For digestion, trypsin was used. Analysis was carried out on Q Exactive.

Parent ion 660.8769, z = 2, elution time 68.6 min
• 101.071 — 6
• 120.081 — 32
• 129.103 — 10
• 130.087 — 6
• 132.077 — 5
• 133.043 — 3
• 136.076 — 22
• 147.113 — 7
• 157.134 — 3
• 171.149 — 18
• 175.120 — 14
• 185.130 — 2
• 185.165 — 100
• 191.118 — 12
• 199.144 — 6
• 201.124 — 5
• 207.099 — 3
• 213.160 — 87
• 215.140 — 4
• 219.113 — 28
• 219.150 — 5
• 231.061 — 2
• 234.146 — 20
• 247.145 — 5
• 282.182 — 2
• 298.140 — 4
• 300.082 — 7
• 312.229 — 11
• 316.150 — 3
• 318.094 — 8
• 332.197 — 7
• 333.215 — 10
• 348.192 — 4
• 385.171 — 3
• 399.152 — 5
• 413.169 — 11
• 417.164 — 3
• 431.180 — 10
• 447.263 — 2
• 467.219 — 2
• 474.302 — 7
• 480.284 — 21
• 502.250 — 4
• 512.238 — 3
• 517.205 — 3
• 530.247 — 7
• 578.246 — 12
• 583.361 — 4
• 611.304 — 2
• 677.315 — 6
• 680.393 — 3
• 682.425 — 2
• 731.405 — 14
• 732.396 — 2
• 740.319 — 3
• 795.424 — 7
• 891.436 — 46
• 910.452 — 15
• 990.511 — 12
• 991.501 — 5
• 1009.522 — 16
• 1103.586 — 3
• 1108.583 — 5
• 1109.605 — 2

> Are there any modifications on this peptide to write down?
Modifications to report: none.

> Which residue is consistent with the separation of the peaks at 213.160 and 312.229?
A gap of 99.069 fits valine (V), residue mass 99.068.

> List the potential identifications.
VLVVDDSIFVSK
Confidence: 99%
Alternative assignments: none close

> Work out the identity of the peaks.
120.081 Imm-F; 129.103 y_1-H2O; 130.087 y_1-NH3; 147.113 y_1; 171.149 internal VV-CO; 185.165 a_2; 199.144 internal VV; 201.124 internal SI; 213.160 b_2; 219.150 internal FV-CO; 231.061 internal DD; 234.146 y_2; 247.145 internal FV; 298.140 internal DSI-H2O; 300.082 internal DDS-H2O; 312.229 b_3; 316.150 internal DSI; 318.094 internal DDS; 333.215 y_3; 348.192 internal SIF; 417.164 internal VDDS; 431.180 internal DDSI; 447.263 internal SIFV; 480.284 y_4; 680.393 y_6; 795.424 y_7; 910.452 y_8; 991.501 y_9-H2O; 1009.522 y_9; 1108.583 y_10
Likely interfering peptide: FALVC[Carbamidomethyl]GAEVLSR (2+, m/z 661.35): 175.120 y_1; 219.113 b_2; 332.197 b_3; 474.302 y_4; 731.405 y_7; 891.436 y_8; 990.511 y_9; 1103.586 y_10